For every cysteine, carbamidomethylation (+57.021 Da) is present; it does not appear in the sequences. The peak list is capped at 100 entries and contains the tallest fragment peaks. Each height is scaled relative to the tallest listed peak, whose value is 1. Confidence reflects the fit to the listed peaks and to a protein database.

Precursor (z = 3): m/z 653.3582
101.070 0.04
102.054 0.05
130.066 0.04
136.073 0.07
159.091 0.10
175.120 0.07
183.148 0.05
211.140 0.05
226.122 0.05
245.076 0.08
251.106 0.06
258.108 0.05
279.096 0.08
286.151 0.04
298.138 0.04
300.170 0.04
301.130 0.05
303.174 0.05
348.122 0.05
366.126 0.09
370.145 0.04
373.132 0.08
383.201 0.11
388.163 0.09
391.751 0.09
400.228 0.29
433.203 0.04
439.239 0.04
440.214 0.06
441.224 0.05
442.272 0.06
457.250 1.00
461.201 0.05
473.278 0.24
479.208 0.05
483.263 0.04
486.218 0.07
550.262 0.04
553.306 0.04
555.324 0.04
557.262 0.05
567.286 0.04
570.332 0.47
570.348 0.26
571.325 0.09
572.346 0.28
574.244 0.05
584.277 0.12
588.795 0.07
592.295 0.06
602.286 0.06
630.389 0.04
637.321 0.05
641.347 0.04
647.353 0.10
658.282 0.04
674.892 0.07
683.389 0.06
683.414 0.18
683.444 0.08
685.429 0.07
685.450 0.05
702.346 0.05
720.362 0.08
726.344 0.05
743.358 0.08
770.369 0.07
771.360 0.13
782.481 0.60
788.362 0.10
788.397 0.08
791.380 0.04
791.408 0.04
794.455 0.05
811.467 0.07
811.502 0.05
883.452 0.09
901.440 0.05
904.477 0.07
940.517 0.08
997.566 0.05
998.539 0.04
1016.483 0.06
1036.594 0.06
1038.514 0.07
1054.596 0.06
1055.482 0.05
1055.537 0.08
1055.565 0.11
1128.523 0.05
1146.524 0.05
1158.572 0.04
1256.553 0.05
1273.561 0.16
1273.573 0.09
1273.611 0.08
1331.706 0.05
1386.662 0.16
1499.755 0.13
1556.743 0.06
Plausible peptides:
1. YDSLLQALGNTPLVGLQR, 99%
Formula: C87H144N24O27
Theoretical neutral mass: 1957.0633 Da
Mass error: -5.4 ppm
Intensity explained: 30%
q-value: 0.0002
Observed mass: 1957.053 Da
Marked peaks:
immonium Q 101.070
immonium Y 136.073
y1 175.120
a2 251.106
b2 279.096
y2-NH3 286.151
y2 303.174
b3-H2O 348.122
b3 366.126
y7^2 391.751
y8^2 442.272
b4-H2O 461.201
y4 473.278
b4 479.208
y5-NH3 555.324
y5 572.346
b5 592.295
parent-H2O^3 647.353
y13-H2O^2 674.892
y6 685.429
b6-H2O 702.346
b6 720.362
y7 782.481
b7 791.380
b8 904.477
y9 997.566
y10-H2O 1036.594
y10 1054.596
b11-H2O 1158.572
b12 1273.611

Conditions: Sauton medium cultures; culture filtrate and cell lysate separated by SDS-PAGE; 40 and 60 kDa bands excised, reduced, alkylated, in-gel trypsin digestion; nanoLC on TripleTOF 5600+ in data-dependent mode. Sample details: organism: Mycobacterium bovis BCG; medium: Sauton medium; extract: SDS-PAGE gel band, in-gel trypsin digest. Proteins were cut into peptides with trypsin. MS used: TripleTOF 5600.